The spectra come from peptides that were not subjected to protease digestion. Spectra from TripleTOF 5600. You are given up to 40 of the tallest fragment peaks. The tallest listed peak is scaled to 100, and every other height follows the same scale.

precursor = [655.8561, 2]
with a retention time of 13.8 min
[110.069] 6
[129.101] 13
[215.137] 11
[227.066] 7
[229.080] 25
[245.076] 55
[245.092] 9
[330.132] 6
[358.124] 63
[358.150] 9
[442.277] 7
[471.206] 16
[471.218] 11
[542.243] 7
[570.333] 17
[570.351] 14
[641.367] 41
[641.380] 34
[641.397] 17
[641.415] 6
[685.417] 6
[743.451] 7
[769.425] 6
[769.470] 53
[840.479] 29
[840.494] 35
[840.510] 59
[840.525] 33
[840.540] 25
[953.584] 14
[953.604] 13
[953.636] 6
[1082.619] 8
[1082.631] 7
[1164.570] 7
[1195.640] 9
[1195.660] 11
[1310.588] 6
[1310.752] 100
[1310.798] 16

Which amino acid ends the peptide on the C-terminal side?
Residue: proline (P).

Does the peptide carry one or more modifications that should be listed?
Yes, the peptide bears acetylation on the N-terminus.

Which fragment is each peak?
442.277 y4; 570.333 y5 +Q; 641.367 y6 +A; 769.470 y7 +K; 840.510 y8 +A; 953.584 y9 +I; 1082.631 y10 +E; 229.080 b2 +[Acetyl]-AD; 358.124 b3 +E; 471.206 b4 +I; 542.243 b5 +A; 1195.640 b11; 330.132 a3

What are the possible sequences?
[Acetyl]-ADEIAKAQVARP
Certainty: secure
Competing matches: none

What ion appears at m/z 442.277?
The annotation at m/z 442.277 is y4, which stands for the last 4 residues (VARP), charge 1+.